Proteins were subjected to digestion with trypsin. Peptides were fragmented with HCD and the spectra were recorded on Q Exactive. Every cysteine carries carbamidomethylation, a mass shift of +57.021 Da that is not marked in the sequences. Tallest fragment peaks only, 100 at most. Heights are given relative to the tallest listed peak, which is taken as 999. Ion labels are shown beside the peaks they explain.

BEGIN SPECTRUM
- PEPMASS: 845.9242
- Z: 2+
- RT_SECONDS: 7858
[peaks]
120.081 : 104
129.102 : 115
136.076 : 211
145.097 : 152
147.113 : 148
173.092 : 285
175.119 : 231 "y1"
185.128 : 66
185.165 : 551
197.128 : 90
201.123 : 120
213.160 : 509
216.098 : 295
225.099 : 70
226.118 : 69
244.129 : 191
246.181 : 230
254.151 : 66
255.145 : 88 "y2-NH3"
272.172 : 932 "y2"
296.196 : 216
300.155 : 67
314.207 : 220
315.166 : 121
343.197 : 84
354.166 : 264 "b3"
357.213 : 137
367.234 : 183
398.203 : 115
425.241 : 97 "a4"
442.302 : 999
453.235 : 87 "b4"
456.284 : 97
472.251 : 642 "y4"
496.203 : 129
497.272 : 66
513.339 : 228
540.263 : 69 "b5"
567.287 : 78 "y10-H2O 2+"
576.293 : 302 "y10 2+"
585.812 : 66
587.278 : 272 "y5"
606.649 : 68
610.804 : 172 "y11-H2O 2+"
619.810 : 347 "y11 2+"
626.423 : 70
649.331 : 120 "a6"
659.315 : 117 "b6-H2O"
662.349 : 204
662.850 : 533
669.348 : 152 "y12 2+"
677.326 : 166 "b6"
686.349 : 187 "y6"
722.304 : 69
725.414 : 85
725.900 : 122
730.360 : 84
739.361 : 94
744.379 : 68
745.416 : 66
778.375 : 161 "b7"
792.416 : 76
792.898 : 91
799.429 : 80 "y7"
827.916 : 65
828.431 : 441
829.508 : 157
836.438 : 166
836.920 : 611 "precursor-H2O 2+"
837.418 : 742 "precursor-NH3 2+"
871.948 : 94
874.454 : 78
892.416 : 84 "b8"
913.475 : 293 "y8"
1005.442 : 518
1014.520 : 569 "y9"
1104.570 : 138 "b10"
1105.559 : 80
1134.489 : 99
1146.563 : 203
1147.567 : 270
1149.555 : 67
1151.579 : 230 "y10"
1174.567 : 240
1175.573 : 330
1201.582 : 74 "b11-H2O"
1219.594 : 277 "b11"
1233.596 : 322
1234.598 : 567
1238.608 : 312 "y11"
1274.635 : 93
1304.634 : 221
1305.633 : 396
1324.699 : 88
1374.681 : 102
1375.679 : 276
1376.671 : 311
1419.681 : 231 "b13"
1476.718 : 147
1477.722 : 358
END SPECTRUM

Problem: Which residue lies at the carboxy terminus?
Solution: Arginine (R)

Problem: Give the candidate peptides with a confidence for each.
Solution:
#1 (-17.03)-QELVSHTNLVDAEPR 99%